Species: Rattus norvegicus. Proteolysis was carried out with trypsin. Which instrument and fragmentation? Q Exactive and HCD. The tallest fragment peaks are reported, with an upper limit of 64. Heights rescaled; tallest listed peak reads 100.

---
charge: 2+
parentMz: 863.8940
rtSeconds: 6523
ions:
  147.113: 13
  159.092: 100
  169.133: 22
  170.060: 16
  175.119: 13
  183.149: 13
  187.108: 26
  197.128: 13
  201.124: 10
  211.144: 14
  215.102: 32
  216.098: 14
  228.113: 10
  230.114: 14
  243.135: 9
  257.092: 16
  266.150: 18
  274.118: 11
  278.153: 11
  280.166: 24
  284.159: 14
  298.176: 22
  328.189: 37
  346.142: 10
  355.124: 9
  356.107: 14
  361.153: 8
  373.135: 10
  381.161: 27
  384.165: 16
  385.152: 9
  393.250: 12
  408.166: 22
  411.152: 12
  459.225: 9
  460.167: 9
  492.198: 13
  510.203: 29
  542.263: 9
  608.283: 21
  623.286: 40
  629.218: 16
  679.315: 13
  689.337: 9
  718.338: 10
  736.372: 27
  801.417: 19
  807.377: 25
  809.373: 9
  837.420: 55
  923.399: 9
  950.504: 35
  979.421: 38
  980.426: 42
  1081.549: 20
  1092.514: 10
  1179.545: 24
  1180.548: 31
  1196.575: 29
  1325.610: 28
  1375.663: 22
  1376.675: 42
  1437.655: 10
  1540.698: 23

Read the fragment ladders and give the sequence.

The precursor at m/z 863.8940, charge 2+, has a neutral mass of 1725.773 Da.

y ions, from the C-terminus, starting at water plus a proton (19.018):
y1 147.113: +128.095 = K
y2 278.153: +131.040 = M
y3 381.161: +103.008 = C
y4 510.203: +129.042 = E
y5 623.286: +113.083 = L/I
y6 736.372: +113.086 = L/I
y7 837.420: +101.048 = T
y8 950.504: +113.084 = L/I
y9 1081.549: +131.045 = M
y10 1196.575: +115.026 = D
y11 1325.610: +129.035 = E
y13 1540.698: +215.088 = possibly N + T, or Q + S (order not shown)
Interval from the last y ion to the full peptide (MH+): 186.08 = W

Putting the steps together: W<215.088>EDMLTLLECMK. This is not a full sequence. L is written for L/I.

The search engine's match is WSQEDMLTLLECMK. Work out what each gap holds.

- SQ: calculated 215.091, observed 215.088
Whole peptide: calculated 1725.778 Da, measured 1725.773.

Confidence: 99%
Ion assignments: 159.09 = Imm-W; 837.42 = y7; 623.29 = y5; 950.50 = y8; 1180.55 = y10-NH3 isotope; 510.20 = y4; 1196.58 = y10; 1325.61 = y11; 381.16 = y3; 736.37 = y6; 1179.55 = y10-NH3; 1540.70 = y13; 1081.55 = y9; 629.22 = b5-NH3; 384.17 = b3-H2O; 216.10 = internal SQ; 147.11 = y1; 492.20 = y4-H2O; 278.15 = y2; 274.12 = b2; 373.14 = internal QED; 346.14 = internal LEC; 718.34 = y12-H2O 2+; 459.23 = internal LLEC; 460.17 = internal SQED; 385.15 = b3-NH3; 355.12 = internal QED-H2O; 243.14 = internal LE